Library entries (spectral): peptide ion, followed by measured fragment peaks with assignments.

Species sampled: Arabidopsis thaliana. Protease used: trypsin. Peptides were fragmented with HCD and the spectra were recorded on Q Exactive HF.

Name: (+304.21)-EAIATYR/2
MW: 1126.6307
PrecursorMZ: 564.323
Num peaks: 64
102.055 20 immonium E
110.072 98
112.087 14 immonium R-NH3
115.087 7
116.071 12
136.076 55 immonium Y
141.097 8
158.093 31 y1-NH3
173.150 8
175.119 92 y1
185.092 7
190.053 13
213.087 8
230.170 93
232.141 38
232.177 18
233.128 8
237.123 10
262.151 14
286.162 8
288.203 24
305.214 52 intact tag
321.156 14 y2-NH3
335.240 7
338.182 9 y2
350.683 27
353.696 19
367.694 18
388.287 19
400.217 7
406.262 10 a1
418.298 10
434.257 59 b1
442.273 10
451.320 100
461.304 9
505.294 27 b2
508.342 8
510.267 7 y4
535.248 9
569.325 12
590.386 7 a3
597.321 64
617.394 8
618.287 12
618.378 28 b3
689.415 18 b4
694.388 34 y6
734.380 12
772.451 9 b5-H2O
781.347 32
790.465 9 b5
840.407 8
894.427 10
898.474 9
952.483 8
953.491 10
954.493 12
955.491 16
967.499 22
968.501 38
970.507 48
971.509 62
972.516 99
Certainty: 0.99

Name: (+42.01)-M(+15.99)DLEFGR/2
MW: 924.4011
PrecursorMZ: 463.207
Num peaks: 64
102.055 55 immonium E
104.053 16 immonium M
115.087 2
120.081 7 immonium F
136.076 9
158.092 5 y1-NH3
162.058 2 a1
167.055 2
175.119 9 y1
190.053 19 b1
195.077 2
197.128 9
201.124 4
213.087 4
215.114 4 y2-NH3
215.139 4
219.417 2
219.430 4
229.118 3
230.170 14
231.098 2
232.140 3 y2
232.177 4
241.082 10 b2-CH4SO
249.124 2
259.093 4
261.090 2
282.704 2
301.775 3
305.080 4 b2
305.214 16
308.159 2
326.170 2
358.160 2
359.029 5
360.028 14
361.025 2
362.181 3 y3-NH3
376.251 3
379.209 8 y3
388.287 4
392.246 3
406.262 14
433.253 3
434.257 80
434.289 2
450.317 5
451.320 100
459.288 2
461.303 2
508.251 8 y4
537.301 8
547.287 2
564.295 2
564.403 20
565.297 36
621.335 7 y5
666.345 14
675.436 3
693.443 5
694.339 37
736.361 11 y6
795.387 8
823.382 17
Certainty: 0.99

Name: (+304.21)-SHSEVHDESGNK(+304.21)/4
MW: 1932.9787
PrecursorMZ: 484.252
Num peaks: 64
102.055 4 immonium E
110.072 48 immonium H
112.087 7
116.071 4
121.066 3
145.061 3
152.082 4
158.092 16
175.119 21
194.648 5
197.104 4
208.072 4
215.114 6
220.139 7
225.098 17
230.171 12
253.094 9
272.173 4
301.782 3
302.146 4
305.214 27 intact tag
318.510 3
323.225 13
362.236 3
364.189 4 y7³⁺
366.182 10 b7³⁺
373.194 8 b4²⁺
388.288 13
390.209 49
408.730 5
409.198 3 b8³⁺
422.729 8 b5²⁺
436.726 4
451.320 29 y1
461.305 6
475.267 3
477.260 3
482.251 3 b6-H2O²⁺
491.257 5 b6²⁺
521.290 4
548.772 7 b7²⁺
565.366 4 y2
576.331 16
577.334 23
620.359 6
622.384 3 y3
648.374 6
735.408 4
736.413 5
737.379 5
745.378 7 b4
792.407 5
793.406 11
794.395 13
806.412 5
807.407 13
808.407 15
809.412 26
810.415 61
811.418 100
812.419 100
816.461 3
839.422 6
844.456 6 b5
Certainty: 0.99

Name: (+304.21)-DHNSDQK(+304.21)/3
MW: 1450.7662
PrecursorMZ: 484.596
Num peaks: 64
101.071 6 immonium Q
102.055 6
110.072 100 immonium H
112.087 7
136.076 9
136.087 9
138.066 5
147.076 7
157.061 5
165.077 5
166.061 12
175.071 5
175.119 21
180.077 9
207.088 6
208.072 10
219.808 7
225.098 36
230.170 26
235.083 16
236.067 28
252.109 13
253.093 99
265.156 12
279.154 13 b2²⁺
303.177 22
305.214 32 intact tag
323.225 37
336.175 14 b3²⁺
349.126 7
364.251 11
367.136 10
379.692 11 b4²⁺
388.288 22
420.241 37 b1
428.199 5 b5-H2O²⁺
428.693 6 b5-NH3²⁺
437.204 11 b5²⁺
451.320 60 y1
452.256 13
452.760 16
529.307 5 a2
543.328 8
557.301 11 b2
562.352 19 y2-NH3
579.379 23 y2
591.832 5
600.348 15
621.316 12
665.369 7
694.405 10 y3
747.383 5
748.392 5
749.390 6
781.441 5 y4
793.354 7
810.419 5
811.420 10
812.424 11
813.417 7
873.400 5 b5
930.537 5
1043.566 7
1044.570 8
Certainty: 0.99